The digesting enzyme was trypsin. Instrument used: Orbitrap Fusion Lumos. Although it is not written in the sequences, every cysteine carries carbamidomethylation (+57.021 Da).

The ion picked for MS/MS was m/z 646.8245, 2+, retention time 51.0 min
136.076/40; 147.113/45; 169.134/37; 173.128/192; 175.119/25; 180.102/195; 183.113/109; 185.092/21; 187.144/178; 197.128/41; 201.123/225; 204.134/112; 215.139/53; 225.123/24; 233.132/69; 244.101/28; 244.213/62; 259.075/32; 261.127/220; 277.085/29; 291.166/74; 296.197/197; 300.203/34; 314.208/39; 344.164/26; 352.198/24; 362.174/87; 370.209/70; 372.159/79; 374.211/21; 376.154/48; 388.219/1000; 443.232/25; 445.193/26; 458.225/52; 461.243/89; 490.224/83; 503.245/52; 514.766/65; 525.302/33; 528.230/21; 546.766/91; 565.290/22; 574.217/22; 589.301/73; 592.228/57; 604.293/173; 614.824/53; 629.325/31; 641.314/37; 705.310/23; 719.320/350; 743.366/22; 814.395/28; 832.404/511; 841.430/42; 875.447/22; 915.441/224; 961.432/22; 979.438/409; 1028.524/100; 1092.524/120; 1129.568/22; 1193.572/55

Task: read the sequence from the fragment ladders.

The precursor at m/z 646.8245 with charge 2+ has a neutral mass of 1291.634 Da.

y ladder, read from the C-terminal end, beginning with water plus a proton (19.018):
y1 147.113: +128.095 = K
y2 204.134: +57.021 = G
y3 291.166: +87.032 = S
y4 388.219: +97.053 = P
y5 503.245: +115.026 = D
y6 604.293: +101.048 = T
y7 719.320: +115.027 = D
y8 832.404: +113.084 = L/I
y9 979.438: +147.034 = M(+15.99)
y10 1092.524: +113.086 = L/I
y11 1193.572: +101.048 = T
From the last y ion to the whole peptide (MH+): 99.07 = V

b ladder, starting at 1.007 for a proton, read from the N-terminus:
b2 201.123: +200.116 = a mass that would fit L/I + S, or T + V
b3 314.208: +113.085 = L/I
b4 461.243: +147.035 = M(+15.99)

Peptide: VTIM(+15.99)LDTDPSGK | calculated mass: 1291.633 Da. The masses do not tell L from I, so that choice is not read from the ladders.

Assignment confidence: 99%
Annotation: 147.113 y1, 204.134 y2, 291.166 y3, 388.219 y4, 503.245 y5, 604.293 y6, 719.320 y7, 832.404 y8, 979.438 y9, 490.224 y9^2, 1092.524 y10, 546.766 y10^2, 1193.572 y11, 201.123 b2, 314.208 b3, 461.243 b4, 370.209 y4-H2O, 814.395 y8-H2O, 915.441 y9-CH4SO, 961.432 y9-H2O, 458.225 y9-CH4SO^2, 1028.524 y10-CH4SO, 514.766 y10-CH4SO^2, 1129.568 y11-CH4SO, 183.113 b2-H2O, 296.197 b3-H2O, 443.232 b4-H2O, 841.430 b8-CH4SO, 173.128 a2, 614.824 p-CH4SO^2, 185.092 int(PS), 187.144 int(TI-CO), 197.128 int(TI-H2O), 215.139 int(TI), 233.132 int(IM(+15.99)-CO), 261.127 int(IM(+15.99)), 344.164 int(TIM(+15.99)-H2O), 362.174 int(TIM(+15.99)), 374.211 int(IM(+15.99)L), 376.154 int(M(+15.99)LD), 445.193 int(LDTD)